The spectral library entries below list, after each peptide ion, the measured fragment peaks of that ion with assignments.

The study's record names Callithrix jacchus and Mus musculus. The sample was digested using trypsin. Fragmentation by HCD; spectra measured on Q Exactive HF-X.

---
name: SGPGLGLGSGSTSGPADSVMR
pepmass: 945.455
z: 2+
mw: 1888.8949
Mz: [131.118, 138.055, 155.082, 172.108, 175.119, 212.102, 224.102, 230.113, 232.140, 242.149, 258.107, 268.165, 281.124, 297.191, 299.134, 304.203, 306.159, 325.186, 341.144, 347.168, 367.197, 370.207, 384.224, 394.208, 410.274, 412.223, 435.239, 451.229, 469.243, 492.259, 550.260, 554.330, 564.313, 582.326, 614.325, 621.334, 708.362, 775.377, 832.393, 841.447, 873.426, 919.429, 928.460, 992.480, 993.479, 1020.479, 1021.469, 1028.529, 1092.534, 1107.505, 1156.592, 1164.530, 1220.585, 1226.625, 1227.644, 1251.565, 1290.608, 1291.630, 1308.584, 1421.656, 1456.730, 1478.688, 1520.727, 1648.772]
rel: [102, 85, 109, 263, 232, 93, 93, 112, 225, 263, 149, 115, 235, 96, 269, 179, 87, 119, 100, 133, 148, 130, 350, 235, 81, 208, 100, 359, 109, 490, 123, 141, 237, 152, 381, 123, 80, 163, 239, 81, 225, 252, 86, 106, 135, 189, 86, 80, 93, 164, 82, 371, 89, 91, 122, 308, 131, 162, 1000, 245, 80, 698, 128, 92]
ion: [null, null, "int. GP", null, "y1", "int. GPG", "b3-H2O", null, null, null, null, "int. PGL", "b4-H2O", null, "b4", null, "y2", "int. GPGL", "int. GPAD", null, null, null, "a5", "b5-H2O", null, "b5", null, "b6-H2O", "b6", "y4", null, "a7", "b7-H2O", "b7", null, "b8-H2O", "b9-H2O", "y7", "y8", null, "y19++", "y9", null, null, null, "y10", null, null, null, "y11", null, "y12", null, null, null, "y13", null, null, "y14", "y15", null, "y16", null, null]
Match confidence: 0.99

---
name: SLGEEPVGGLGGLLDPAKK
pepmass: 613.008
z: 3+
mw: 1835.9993
Mz: [129.102, 130.065, 130.087, 136.076, 141.065, 143.118, 147.113, 157.133, 159.076, 159.092, 169.133, 170.061, 173.092, 173.128, 175.119, 185.129, 187.070, 191.102, 197.128, 199.181, 200.142, 201.123, 215.139, 216.100, 217.133, 227.103, 229.154, 233.165, 240.133, 254.151, 257.126, 258.146, 261.159, 272.173, 275.207, 297.192, 304.208, 311.171, 316.117, 326.171, 387.272, 422.205, 424.254, 443.296, 443.362, 553.340, 558.324, 596.341, 661.401, 671.413, 762.371, 819.445, 821.537, 833.366, 841.512, 875.433, 879.490, 883.443, 898.532, 909.448, 996.527, 1068.644, 1125.662, 1321.796]
rel: [199, 35, 31, 128, 27, 41, 51, 53, 86, 60, 126, 30, 73, 1000, 102, 49, 141, 87, 85, 35, 30, 225, 63, 34, 33, 65, 174, 43, 36, 30, 29, 55, 27, 113, 30, 58, 108, 29, 42, 38, 27, 58, 27, 368, 27, 27, 40, 33, 76, 45, 51, 45, 37, 27, 43, 30, 68, 39, 141, 37, 44, 50, 114, 36]
ion: ["y1-H2O", null, "y1-NH3", null, null, null, "y1", null, "int. GE-CO", null, "int. PV-CO", null, null, "a2", null, null, "int. GE", null, "int. PV", null, null, "b2", null, null, null, "int. EP", null, null, "b3-H2O", "int. PVG", null, "b3", null, null, "y2", "int. PAK", null, "int. PVGG", "int. GEE", "int. EPV", null, null, "int. PVGGL", "y4", null, null, "y5", null, "y14++", "y6", null, null, null, null, "y8", null, null, null, "y9", null, null, "y11", "y12", "y14"]
Match confidence: 0.99

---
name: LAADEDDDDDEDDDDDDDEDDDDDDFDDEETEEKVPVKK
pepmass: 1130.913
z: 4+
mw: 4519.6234
Mz: [325.222, 328.076, 342.093, 346.087, 360.101, 371.192, 431.139, 443.101, 457.116, 461.114, 471.327, 475.129, 500.234, 546.164, 554.140, 558.131, 570.396, 572.145, 576.140, 590.157, 615.260, 669.161, 687.174, 691.167, 698.489, 705.182, 715.874, 730.290, 773.393, 802.198, 820.213, 827.534, 845.312, 846.920, 847.433, 904.431, 917.227, 935.234, 960.340, 961.946, 1019.466, 1050.265, 1057.354, 1057.625, 1075.371, 1076.971, 1113.592, 1132.577, 1134.492, 1186.432, 1186.677, 1192.001, 1204.411, 1247.522, 1256.513, 1314.031, 1315.742, 1316.706, 1319.429, 1371.565, 1372.036, 1430.737, 1434.458, 1549.500]
rel: [169, 119, 135, 492, 216, 177, 98, 149, 141, 356, 1000, 222, 141, 83, 81, 140, 158, 201, 236, 239, 167, 110, 185, 109, 108, 266, 76, 197, 93, 174, 260, 103, 207, 102, 118, 124, 140, 219, 220, 147, 146, 133, 77, 117, 325, 186, 110, 112, 194, 82, 79, 410, 152, 89, 149, 125, 119, 82, 181, 111, 93, 117, 95, 92]
ion: ["int. KVP", null, "int. DED-H2O", "int. DDD", "int. DED", "b4", "int. ADED", null, null, "int. DDDD", "y4", "int. DEDD", "b5", null, null, null, "y5", null, null, null, "b6", null, null, null, "y6", null, "y12++", "b7", "y13++", null, null, "y7", "b8", "y14++", null, "y15++", null, null, "b9", "y16++", "y17++", null, "b10-H2O", "y9", "b10", "y18++", null, null, "y19++", null, "y10", "y20++", "b11", "y21-H2O++", "y21++", "y22++", null, null, "b12", "y23++", null, "y12", "b13", "b14"]
Match confidence: 0.99